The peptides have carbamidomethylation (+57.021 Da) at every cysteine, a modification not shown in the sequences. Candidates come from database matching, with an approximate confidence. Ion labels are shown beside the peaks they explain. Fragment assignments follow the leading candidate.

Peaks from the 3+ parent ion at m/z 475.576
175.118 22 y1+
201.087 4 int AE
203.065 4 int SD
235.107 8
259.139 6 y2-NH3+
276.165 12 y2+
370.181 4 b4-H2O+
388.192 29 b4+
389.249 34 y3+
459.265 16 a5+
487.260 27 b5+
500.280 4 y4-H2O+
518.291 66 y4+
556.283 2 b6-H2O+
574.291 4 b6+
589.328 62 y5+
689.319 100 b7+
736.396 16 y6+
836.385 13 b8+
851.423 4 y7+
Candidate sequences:
1. RGSSVSDFAEITR: firm, 99%
Chemical formula: C59H97N19O22; Calculated mass: 1423.7056 Da; Backbone bonds with an ion: 9 of 12; Residues the ladder does not order: R1-S4

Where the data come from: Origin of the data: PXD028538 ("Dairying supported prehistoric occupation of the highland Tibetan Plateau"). Sample conditions: extract: SP3 protein extraction, tryptic peptides. Proteins were digested with trypsin. The mass spectrometer was Q Exactive.